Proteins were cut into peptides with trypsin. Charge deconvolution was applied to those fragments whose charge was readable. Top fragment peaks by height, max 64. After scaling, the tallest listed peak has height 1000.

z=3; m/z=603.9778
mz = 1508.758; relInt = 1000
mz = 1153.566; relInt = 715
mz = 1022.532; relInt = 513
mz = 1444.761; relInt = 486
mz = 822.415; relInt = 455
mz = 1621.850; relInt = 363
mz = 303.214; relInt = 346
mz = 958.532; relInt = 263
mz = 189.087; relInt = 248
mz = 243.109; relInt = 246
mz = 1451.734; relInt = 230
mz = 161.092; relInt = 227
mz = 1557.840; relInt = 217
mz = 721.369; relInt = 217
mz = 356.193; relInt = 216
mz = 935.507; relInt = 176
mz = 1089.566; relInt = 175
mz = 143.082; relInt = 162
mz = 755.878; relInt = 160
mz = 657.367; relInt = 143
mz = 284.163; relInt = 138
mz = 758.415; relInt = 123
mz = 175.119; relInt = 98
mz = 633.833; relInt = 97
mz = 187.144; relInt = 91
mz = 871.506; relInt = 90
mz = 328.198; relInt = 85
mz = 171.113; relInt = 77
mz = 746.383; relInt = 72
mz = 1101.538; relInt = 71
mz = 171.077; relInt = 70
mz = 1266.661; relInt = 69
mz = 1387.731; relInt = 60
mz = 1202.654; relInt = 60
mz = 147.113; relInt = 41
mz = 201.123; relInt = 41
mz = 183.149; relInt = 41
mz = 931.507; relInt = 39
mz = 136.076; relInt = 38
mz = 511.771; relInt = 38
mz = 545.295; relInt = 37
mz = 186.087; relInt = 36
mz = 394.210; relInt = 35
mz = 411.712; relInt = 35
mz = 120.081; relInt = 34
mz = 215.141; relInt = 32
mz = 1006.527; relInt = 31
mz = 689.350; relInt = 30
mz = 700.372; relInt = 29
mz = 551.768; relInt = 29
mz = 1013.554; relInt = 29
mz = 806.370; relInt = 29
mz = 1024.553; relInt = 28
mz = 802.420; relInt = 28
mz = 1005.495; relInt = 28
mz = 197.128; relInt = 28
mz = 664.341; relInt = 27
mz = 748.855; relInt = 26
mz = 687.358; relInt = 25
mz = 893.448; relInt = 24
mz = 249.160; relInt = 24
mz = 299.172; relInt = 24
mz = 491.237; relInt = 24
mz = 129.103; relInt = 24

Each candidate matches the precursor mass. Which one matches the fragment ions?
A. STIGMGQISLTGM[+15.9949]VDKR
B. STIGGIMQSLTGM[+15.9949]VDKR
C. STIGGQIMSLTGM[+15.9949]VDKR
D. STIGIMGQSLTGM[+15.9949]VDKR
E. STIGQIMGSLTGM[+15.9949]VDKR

STIGGQIMSLTGM[+15.9949]VDKR, listed as C.

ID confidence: high
Assignments: 175.119: y1, 303.214: y2, 664.341: y5, 721.369: y6, 822.415: y7, 411.712: y7++, 935.507: y8, 1022.532: y9, 511.771: y9++, 1153.566: y10, 1266.661: y11, 633.833: y11++, 1451.734: y13, 1508.758: y14, 1621.850: y15, 189.087: b2, 657.367: b7, 1089.566: b11, 758.415: y7-CH4SO, 871.506: y8-CH4SO, 958.532: y9-CH4SO, 1005.495: y9-NH3, 1202.654: y11-CH4SO, 689.350: y12-NH3++, 1387.731: y13-CH4SO, 1444.761: y14-CH4SO, 1557.840: y15-CH4SO, 802.420: y15-H2O++, 171.077: b2-H2O, 284.163: b3-H2O, 161.092: a2, 171.113: internal IG, 186.087: internal GQ, 187.144: internal TI-CO, 197.128: internal TI-H2O, 201.123: internal SL, 215.141: internal TI, 243.109: internal GGQ, 299.172: internal GQI, 356.193: internal IGGQ